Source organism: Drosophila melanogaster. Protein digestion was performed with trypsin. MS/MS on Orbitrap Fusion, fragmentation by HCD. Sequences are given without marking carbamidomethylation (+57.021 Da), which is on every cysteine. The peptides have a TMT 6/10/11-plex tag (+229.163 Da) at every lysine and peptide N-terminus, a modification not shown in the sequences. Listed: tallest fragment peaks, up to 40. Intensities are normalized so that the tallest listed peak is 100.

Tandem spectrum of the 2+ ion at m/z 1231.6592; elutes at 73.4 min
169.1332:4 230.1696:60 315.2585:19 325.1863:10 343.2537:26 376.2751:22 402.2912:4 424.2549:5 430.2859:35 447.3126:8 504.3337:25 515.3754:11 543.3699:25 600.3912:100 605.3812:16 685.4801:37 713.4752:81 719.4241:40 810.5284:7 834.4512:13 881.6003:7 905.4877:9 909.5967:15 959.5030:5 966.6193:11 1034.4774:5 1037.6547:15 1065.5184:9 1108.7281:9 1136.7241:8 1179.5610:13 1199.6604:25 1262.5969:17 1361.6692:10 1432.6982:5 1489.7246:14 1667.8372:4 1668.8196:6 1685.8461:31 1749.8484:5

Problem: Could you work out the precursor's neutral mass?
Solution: 2461.304 Da, calculated as (m/z − 1.00728) × 2.

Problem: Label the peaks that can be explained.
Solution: 376.2751 is y1, 447.3126 is y2, 504.3337 is y3, 605.3812 is y4, 719.4241 is y5, 834.4512 is y6, 905.4877 is y7, 1065.5184 is y8, 1179.5610 is y9, 1749.8484 is y15, 343.2537 is b1, 430.2859 is b2, 543.3699 is b3, 600.3912 is b4, 713.4752 is b5, 810.5284 is b6, 909.5967 is b7, 966.6193 is b8, 1037.6547 is b9, 1136.7241 is b10, 1262.5969 is y10-CH4SO, 1361.6692 is y11-CH4SO, 1432.6982 is y12-CH4SO, 1489.7246 is y13-CH4SO, 1685.8461 is y15-CH4SO, 315.2585 is a1, 402.2912 is a2, 515.3754 is a3, 685.4801 is a5, 881.6003 is a7, 1108.7281 is a10, 1199.6604 is parent-CH4SO 2+, 325.1863 is int PVGA, 424.2549 is int PVGAV, 230.1696 is tag ion

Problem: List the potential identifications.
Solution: {"ISLGLPVGAVM[Oxidation]NCADNTGAK": "99%"}

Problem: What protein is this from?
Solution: Large ribosomal subunit protein uL14 (RpL23, P48159), residues 16 to 35 (not unique: other genes encoding it, 1).